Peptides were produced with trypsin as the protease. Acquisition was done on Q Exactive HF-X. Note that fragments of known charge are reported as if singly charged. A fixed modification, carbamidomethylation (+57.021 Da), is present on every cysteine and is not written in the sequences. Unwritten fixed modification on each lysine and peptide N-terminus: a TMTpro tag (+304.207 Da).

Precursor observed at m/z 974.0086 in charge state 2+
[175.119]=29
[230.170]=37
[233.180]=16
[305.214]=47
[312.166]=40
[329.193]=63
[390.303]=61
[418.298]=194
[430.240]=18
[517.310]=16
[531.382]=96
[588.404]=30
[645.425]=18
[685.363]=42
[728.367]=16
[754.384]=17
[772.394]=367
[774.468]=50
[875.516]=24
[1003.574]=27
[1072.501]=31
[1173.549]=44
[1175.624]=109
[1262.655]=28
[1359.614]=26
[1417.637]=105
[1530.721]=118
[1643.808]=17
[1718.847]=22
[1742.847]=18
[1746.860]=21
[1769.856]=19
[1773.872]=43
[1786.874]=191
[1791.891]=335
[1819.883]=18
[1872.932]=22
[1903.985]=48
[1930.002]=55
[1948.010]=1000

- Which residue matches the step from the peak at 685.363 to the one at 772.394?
  The difference is 87.031, which corresponds to serine (S), residue mass 87.032.

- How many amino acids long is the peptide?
  18 residues in total.

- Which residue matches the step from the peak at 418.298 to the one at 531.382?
  With a residue mass of 113.084, leucine or isoleucine (L/I) matches the gap of 113.084.

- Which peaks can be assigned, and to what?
  175.119 y1 +R, 329.193 y3 +PG, 430.240 y4 +T, 685.363 y7 +PAS, 772.394 y8 +S, 1072.501 y12, 1173.549 y13 +T, 1359.614 y15 +GE, 418.298 b1 +L, 531.382 b2 +L, 588.404 b3 +G, 645.425 b4 +G, 774.468 b5 +E, 875.516 b6 +T, 1003.574 b8 +GA, 1175.624 b10 +GD, 1262.655 b11 +S, 312.166 y3-17, 754.384 y8-18, 390.303 a1, 305.214 tag ion

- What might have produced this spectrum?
  LLGGETGAGDSPASTPGR, 99%

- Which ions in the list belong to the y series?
  y1, y3, y4, y7, y8, y12, y13 and y15.